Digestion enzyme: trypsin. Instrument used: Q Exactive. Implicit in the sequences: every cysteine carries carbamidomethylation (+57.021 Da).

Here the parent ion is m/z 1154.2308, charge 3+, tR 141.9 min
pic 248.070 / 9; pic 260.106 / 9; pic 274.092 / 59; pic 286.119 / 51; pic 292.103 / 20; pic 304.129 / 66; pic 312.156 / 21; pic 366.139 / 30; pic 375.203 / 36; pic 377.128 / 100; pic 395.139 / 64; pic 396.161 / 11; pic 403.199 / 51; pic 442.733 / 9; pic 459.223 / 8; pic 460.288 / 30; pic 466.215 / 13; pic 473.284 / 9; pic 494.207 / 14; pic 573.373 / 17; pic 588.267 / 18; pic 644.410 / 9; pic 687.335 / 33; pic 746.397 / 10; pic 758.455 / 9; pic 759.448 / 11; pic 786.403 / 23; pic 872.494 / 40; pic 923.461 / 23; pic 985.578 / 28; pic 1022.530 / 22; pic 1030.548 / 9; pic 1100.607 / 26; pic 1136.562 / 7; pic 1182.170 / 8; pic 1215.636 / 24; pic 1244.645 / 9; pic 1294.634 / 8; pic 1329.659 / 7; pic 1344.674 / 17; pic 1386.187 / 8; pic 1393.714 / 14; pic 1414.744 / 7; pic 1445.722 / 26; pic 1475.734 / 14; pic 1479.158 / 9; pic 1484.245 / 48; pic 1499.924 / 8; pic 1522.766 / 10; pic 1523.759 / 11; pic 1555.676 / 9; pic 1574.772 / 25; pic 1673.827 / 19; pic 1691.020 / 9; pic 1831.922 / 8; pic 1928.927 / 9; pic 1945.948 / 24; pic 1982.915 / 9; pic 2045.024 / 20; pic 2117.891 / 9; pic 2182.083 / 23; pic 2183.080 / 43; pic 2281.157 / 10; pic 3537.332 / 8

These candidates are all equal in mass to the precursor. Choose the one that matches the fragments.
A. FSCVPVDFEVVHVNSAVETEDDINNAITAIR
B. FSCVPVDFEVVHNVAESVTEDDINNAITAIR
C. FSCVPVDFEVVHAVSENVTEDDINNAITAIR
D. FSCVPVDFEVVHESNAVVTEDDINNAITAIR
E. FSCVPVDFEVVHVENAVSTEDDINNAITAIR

Candidate A. Counting the matched b and y ions gives 21 for A, 18 for B, 18 for C, 17 for D and 19 for E.

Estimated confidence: 0.99
Assignments:
| m/z | ion |
|---|---|
| 248.070 | internal-SC |
| 260.106 | internal-CV |
| 312.156 | internal-PVD |
| 377.128 | b3-H2O |
| 395.139 | b3 |
| 459.223 | internal-PVDF |
| 460.288 | y4 |
| 466.215 | a4 |
| 494.207 | b4 |
| 573.373 | y5 |
| 588.267 | internal-PVDFE |
| 644.410 | y6 |
| 687.335 | internal-PVDFEV |
| 758.455 | y7 |
| 872.494 | y8 |
| 985.578 | y9 |
| 1100.607 | y10 |
| 1215.636 | y11 |
| 1344.674 | y12 |
| 1386.187 | y25 2+ |
| 1445.722 | y13 |
| 1475.734 | y27-NH3 2+ |
| 1484.245 | y27 2+ |
| 1574.772 | y14 |
| 1673.827 | y15 |
| 1831.922 | y17 |
| 1928.927 | y18-NH3 |
| 1945.948 | y18 |
| 2045.024 | y19 |
| 2182.083 | y20 |
| 2183.080 | y20 13C |
| 2281.157 | y21 |